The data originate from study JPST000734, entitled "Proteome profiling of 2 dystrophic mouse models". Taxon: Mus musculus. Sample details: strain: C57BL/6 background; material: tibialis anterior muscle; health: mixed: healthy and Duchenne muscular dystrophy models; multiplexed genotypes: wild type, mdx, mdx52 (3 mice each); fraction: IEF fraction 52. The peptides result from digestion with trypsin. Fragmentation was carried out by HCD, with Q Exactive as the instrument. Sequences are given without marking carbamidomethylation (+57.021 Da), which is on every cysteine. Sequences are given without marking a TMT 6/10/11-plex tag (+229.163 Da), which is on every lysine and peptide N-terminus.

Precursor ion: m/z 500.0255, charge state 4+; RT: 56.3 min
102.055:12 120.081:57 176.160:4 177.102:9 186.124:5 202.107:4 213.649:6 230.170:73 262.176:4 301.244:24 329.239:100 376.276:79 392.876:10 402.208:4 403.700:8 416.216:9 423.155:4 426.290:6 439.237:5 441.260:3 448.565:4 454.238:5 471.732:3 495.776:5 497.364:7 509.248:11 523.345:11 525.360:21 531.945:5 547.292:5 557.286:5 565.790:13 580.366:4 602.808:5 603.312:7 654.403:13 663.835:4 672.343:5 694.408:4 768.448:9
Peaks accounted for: 376.276 (y1), 523.345 (y2), 262.176 (y2 2+), 580.366 (y3), 694.408 (y5), 509.248 (y8 2+), 565.790 (y9 2+), 672.343 (y11 2+), 329.239 (b1), 426.290 (b2), 525.360 (b3), 654.403 (b4), 768.448 (b5), 471.732 (y7-H2O 2+), 663.835 (y11-NH3 2+), 301.244 (a1), 497.364 (a3), 102.055 (immonium E), 120.081 (immonium F), 230.170 (cleaved tag)
Rank 1: VPVENVLGEVGGGFK plus a calcium ion in place of two protons (+37.947 Da), site not determined (high)
From protein: Complex I assembly factor ACAD9, mitochondrial (Acad9, Q8JZN5)
Position in protein: 284-298
Measured neutral mass: 1996.073 Da